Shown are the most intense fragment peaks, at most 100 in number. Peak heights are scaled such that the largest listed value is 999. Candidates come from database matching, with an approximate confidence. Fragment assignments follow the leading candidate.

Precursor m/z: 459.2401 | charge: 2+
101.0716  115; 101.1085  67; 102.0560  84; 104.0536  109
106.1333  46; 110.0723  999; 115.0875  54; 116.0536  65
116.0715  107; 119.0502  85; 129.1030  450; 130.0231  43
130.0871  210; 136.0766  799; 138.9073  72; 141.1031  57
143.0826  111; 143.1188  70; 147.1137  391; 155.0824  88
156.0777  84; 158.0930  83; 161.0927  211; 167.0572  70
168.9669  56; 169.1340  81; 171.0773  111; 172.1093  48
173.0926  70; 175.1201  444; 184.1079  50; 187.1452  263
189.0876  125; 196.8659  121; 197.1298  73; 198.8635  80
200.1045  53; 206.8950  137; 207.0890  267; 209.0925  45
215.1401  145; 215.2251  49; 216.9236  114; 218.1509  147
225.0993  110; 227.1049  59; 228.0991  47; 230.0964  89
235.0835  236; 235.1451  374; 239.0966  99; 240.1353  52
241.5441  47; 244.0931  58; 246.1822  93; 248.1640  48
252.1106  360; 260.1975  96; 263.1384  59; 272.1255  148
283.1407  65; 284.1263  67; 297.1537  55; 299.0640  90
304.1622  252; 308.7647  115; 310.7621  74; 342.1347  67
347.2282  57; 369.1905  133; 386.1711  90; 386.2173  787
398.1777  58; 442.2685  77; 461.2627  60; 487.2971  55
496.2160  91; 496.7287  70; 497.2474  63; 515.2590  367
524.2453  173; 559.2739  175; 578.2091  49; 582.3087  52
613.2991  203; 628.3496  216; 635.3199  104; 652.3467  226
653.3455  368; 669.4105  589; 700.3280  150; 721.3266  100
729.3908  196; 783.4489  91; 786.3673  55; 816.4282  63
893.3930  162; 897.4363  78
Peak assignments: 175.12 -> y1; 386.22 -> y4; 515.26 -> y5; 628.35 -> y6; 729.39 -> y7; 816.43 -> y8; 189.09 -> b2; 158.09 -> y1-NH3; 369.19 -> y4-NH3; 497.25 -> y5-H2O; 171.08 -> b2-H2O; 272.13 -> b3-H2O; 161.09 -> a2; 284.13 -> int(EPG); 102.06 -> imm E
Top hit: TSTIEPGGR
Probability: 99%
PTMs: none; Molecular formula: C37H64N12O15; Cleavages seen: 6 of 8; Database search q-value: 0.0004; Protein: Png2p (PNG2, A0A1D8PHH2); Organism: Candida albicans

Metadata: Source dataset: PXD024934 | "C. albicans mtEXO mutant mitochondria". The biological source of the sample is Candida albicans. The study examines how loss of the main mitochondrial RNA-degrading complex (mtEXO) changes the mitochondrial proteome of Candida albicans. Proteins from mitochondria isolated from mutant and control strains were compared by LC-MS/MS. Recorded for this sample: material: isolated mitochondria; extract: FASP trypsin digest. Proteins were digested with trypsin. The mass spectrometer used was LTQ Orbitrap Elite, with HCD as the fragmentation method.